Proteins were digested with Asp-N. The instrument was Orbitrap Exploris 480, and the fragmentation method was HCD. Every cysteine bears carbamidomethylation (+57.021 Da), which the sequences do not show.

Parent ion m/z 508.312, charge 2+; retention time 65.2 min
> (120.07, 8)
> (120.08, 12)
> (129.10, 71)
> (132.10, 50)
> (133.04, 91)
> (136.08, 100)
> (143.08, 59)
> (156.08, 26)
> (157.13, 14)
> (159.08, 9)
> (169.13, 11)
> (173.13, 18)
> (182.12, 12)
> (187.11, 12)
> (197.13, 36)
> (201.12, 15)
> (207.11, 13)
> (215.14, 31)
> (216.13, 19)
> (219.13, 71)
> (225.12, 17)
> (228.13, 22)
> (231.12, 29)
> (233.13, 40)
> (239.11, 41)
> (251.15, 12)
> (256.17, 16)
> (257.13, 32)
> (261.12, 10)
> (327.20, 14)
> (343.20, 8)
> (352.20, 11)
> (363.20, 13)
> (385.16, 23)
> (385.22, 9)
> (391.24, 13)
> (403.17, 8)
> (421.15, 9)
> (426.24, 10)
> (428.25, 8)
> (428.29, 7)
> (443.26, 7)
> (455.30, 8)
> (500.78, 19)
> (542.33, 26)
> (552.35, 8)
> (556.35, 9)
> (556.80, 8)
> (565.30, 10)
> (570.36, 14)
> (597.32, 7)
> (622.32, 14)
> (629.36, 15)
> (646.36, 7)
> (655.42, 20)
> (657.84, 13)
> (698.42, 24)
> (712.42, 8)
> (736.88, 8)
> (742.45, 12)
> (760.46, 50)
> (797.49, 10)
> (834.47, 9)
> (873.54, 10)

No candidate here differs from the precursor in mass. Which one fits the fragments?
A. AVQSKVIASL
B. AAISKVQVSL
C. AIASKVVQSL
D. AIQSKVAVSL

Final answer: B, AAISKVQVSL. b and y ions matched to peaks: 3 for A, 10 for B, 7 for C and 4 for D.

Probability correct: 99%
Fragment annotation: 219.13 [y_2] | 143.08 [b_2] | 760.46 [y_7] | 132.10 [y_1] | 698.42 [b_7] | 655.42 [y_6-H2O] | 256.17 [b_3] | 201.12 [y_2-H2O] | 327.20 [int(VQV)] | 570.36 [b_6] | 742.45 [y_7-H2O] | 797.49 [b_8] | 873.54 [y_8] | 552.35 [b_6-H2O] | 428.25 [y_4-H2O] | 343.20 [b_4] | 455.30 [int(KVQV)] | 443.26 [int(SKVQ)] | 428.29 [int(ISKV)]